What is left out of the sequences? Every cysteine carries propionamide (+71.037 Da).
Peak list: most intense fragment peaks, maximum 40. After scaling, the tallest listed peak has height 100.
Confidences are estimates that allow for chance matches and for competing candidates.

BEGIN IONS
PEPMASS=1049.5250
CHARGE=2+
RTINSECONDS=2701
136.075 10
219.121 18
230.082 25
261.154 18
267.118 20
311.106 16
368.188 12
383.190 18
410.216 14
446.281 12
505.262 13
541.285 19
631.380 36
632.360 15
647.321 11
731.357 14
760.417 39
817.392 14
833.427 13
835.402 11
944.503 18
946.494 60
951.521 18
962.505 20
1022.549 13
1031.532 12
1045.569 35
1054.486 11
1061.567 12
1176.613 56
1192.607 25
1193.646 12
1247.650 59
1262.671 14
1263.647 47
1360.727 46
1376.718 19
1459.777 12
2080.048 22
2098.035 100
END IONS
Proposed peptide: YM[Oxidation]SSGPVLAMVWEGQSIVK
Reliability: very likely, 85%
Alternatives: YMSSGPVLAM[Oxidation]VWEGQSIVK [long shot, 10%]
PTMs: oxidation on M2 | Chemical formula: C94H148N22O28S2 | Precursor mass error: +3.8 ppm | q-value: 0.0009 | Source protein: Nucleoside diphosphate kinase B (LOC127374644, A0A8C4HBL2) | Location: 64-82 | Observed mass: 2097.035 Da | Residues the ladder does not order: Y1-M2, S3-P6, G14-K19
Annotated peaks for the leading candidate:
mz,ion
136.08,Y immonium
311.11,b2
631.38,y6
760.42,y7
946.49,y8
1045.57,y9
1176.61,y10
1247.65,y11
1360.73,y12
1459.78,y13
2098.04,precursor

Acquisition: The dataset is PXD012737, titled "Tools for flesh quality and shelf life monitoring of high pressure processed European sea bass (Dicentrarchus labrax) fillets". Source organism: Dicentrarchus labrax. The sample: run type: pooled QC. Proteins were digested with trypsin. Instrument | TripleTOF 5600.